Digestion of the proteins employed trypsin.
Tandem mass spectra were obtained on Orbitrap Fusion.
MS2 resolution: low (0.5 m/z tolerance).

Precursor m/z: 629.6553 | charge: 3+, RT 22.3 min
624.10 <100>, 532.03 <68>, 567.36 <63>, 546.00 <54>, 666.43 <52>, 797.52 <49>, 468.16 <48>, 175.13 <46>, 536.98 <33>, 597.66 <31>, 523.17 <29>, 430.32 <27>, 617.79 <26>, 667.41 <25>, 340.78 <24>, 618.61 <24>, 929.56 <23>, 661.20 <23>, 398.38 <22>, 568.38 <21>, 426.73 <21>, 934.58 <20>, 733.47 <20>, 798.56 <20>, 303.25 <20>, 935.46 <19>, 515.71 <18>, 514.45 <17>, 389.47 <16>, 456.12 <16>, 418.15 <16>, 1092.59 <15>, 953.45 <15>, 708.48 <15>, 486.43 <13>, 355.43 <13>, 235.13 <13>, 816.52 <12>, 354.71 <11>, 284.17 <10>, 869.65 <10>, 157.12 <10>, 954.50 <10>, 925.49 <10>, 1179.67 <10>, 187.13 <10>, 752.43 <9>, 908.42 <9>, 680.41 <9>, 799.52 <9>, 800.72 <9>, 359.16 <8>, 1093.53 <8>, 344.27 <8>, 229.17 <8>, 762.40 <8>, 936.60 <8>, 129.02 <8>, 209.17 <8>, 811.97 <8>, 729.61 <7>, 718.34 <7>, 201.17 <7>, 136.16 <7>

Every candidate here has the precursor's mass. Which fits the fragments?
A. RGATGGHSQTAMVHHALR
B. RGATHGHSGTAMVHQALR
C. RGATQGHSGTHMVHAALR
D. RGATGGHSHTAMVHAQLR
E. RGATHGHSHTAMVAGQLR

C
How many b and y ions match? 7 for A, 6 for B, 21 for C, 4 for D and 4 for E.

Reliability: firm
Assigned peaks:
- y1-H2O, 157.12
- y1, 175.13
- y5++, 284.17
- b7++, 354.71
- y3 or y10-H2O+++, 359.16
- b8++, 398.38
- b9++, 426.73
- y4, 430.32
- b10-H2O++ or y8++, 468.16
- b5, 514.45
- b11-H2O++, 536.98
- b11++, 546.00
- y5, 567.36
- y5 M+1, 568.38
- b13++, 661.20
- y6, 666.43
- y6 M+1, 667.41
- a7, 680.41
- b7, 708.48
- b14++, 729.61
- y7, 797.52
- y7 M+1, 798.56
- b16++, 800.72
- y8, 934.58
- b10, 953.45
- b10 M+1, 954.50
- y10, 1092.59
- y10 M+1, 1093.53
- y11, 1179.67